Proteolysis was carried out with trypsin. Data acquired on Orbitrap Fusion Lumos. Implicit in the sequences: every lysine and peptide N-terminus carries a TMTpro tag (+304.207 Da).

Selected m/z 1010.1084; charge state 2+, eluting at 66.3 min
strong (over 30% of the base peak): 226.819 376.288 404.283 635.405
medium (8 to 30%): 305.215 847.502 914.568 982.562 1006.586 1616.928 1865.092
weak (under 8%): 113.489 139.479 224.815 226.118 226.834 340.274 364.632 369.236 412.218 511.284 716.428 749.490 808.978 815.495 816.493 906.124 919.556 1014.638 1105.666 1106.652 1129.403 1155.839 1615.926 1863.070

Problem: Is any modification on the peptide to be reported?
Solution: Nope.

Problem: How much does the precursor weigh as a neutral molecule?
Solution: M = (m/z − 1.00728) × 2 = 2018.202 Da.

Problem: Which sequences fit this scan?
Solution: VPAGSVVVSGNLPSK (99%)

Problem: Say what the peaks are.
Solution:
226.118 → int. PAG
305.215 → tag ion
376.288 → a1
404.283 → b1
412.218 → int. NLPS
511.284 → int. PAGSVV
635.405 → y3
716.428 → b5
815.495 → b6
914.568 → b7
919.556 → y6
1006.586 → y7
1105.666 → y8
1615.926 → y14

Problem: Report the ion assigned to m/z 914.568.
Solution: The signal at m/z 914.568 corresponds to b7, namely the first 7 residues (VPAGSVV), charge 1+.

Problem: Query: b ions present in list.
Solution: b1, b5, b6 and b7.

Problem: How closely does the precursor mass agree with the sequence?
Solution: By calculation the m/z is 1010.1083, which means an error of +0.1 ppm.

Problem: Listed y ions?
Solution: y3, y6, y7, y8 and y14.